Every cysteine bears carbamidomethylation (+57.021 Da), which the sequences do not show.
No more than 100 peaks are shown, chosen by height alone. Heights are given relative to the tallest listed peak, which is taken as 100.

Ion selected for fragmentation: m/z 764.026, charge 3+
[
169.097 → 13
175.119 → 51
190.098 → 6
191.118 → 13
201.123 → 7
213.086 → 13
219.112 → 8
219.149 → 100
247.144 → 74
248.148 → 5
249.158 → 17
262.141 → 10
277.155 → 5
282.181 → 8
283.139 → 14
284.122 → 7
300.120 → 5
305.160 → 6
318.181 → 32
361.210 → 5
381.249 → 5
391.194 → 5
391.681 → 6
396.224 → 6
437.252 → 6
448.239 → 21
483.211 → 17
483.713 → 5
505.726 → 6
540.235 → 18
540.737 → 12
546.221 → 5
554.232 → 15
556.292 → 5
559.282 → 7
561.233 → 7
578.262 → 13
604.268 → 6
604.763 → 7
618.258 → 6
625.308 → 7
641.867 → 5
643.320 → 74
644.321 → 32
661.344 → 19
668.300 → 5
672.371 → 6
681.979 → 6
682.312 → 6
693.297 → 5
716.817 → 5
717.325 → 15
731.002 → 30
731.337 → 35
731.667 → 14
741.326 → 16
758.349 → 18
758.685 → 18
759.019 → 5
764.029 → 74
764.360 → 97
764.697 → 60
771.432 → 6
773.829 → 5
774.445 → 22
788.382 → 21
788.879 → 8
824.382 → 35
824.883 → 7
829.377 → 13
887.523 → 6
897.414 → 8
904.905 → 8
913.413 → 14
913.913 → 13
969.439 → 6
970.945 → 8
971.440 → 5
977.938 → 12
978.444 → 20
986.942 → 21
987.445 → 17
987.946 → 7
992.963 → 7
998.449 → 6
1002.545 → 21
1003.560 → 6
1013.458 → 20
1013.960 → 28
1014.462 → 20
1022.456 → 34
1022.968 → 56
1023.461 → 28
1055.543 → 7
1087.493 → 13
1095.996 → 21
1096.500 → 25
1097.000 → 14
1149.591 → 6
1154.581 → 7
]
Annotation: -
Candidate: unassigned

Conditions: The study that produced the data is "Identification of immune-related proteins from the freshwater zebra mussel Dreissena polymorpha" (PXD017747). The specimen is from Dreissena polymorpha. The study looks for immune proteins of the zebra mussel Dreissena polymorpha by exposing pooled hemolymph ex vivo for 4 h to the protozoan Cryptosporidium parvum or to RNA poly I:C (a virus mimic), against unexposed controls. Hemocytes and plasma were analysed separately by label-free shotgun proteomics, with five replicates per condition and compartment. Enzyme: trypsin. Source instrument: Q Exactive HF.